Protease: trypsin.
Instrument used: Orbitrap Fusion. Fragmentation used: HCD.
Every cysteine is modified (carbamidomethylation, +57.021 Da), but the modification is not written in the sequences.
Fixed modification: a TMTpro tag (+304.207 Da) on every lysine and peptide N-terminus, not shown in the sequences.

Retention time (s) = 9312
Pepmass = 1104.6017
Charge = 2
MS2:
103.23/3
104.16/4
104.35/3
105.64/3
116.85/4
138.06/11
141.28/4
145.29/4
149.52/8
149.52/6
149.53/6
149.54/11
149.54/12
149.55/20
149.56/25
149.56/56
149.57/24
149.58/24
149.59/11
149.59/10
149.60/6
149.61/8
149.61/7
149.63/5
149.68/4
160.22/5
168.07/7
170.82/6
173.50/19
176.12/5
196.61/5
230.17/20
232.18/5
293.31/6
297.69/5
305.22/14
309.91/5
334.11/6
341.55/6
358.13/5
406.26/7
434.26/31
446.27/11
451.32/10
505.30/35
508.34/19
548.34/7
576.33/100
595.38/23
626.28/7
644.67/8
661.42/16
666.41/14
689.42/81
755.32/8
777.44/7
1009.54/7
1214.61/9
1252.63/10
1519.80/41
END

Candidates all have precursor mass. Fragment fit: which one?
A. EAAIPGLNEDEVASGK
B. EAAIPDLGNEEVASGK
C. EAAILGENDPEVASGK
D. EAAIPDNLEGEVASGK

Answer: A

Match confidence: 0.99
Assigned peaks: 305.22 [tag ion] | 406.26 [a1] | 434.26 [b1] | 451.32 [y1] | 505.30 [b2] | 508.34 [y2] | 548.34 [a3] | 576.33 [b3] | 595.38 [y3] | 626.28 [internal PGLNED] | 661.42 [a4] | 666.41 [y4] | 689.42 [b4] | 1009.54 [y7] | 1252.63 [y9] | 1519.80 [y12]